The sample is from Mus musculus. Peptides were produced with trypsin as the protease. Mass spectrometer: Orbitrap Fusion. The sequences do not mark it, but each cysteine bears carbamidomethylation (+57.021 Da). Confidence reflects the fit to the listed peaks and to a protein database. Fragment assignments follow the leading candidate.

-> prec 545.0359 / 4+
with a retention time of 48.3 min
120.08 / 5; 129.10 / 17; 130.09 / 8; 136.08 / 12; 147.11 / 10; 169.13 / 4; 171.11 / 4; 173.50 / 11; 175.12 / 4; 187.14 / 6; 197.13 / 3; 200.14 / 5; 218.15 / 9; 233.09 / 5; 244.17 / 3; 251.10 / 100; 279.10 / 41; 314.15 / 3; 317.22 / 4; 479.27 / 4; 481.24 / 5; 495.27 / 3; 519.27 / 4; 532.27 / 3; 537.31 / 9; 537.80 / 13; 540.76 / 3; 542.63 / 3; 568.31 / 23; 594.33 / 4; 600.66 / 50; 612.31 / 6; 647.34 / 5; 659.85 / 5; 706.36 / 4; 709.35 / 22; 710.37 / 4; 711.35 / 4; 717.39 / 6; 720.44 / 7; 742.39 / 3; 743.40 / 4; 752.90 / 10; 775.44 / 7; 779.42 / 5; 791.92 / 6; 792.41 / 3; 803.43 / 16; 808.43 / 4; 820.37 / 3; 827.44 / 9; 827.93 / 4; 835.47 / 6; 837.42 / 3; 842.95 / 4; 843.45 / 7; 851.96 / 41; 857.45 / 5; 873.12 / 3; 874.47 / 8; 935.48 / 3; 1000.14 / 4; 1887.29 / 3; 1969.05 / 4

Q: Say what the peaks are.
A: {"y1": 147.11, "y2": 218.15, "y3": 317.22, "y6": 720.44, "y7": 835.47, "y12++": 717.39, "y13++": 752.90, "y14++": 803.43, "y15++": 851.96, "y15+++": 568.31, "y16+++": 600.66, "b2": 279.10, "y1-H2O": 129.10, "y1-NH3": 130.09, "y2-H2O": 200.14, "y9-H2O++": 537.31, "y9-NH3++": 537.80, "y15-H2O++": 842.95, "y15-NH3++": 843.45, "a2": 251.10, "internal VP-CO": 169.13, "internal VA": 171.11, "internal VP": 197.13, "internal PPTAN": 481.24, "imm. F": 120.08, "imm. Y": 136.08}

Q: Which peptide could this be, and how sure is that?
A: {"DYVPPTANLDQKDKQFVAK": 0.99}

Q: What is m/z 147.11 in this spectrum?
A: m/z: 147.11 | Ion: y1 | Description: the last residue (K), charge 1+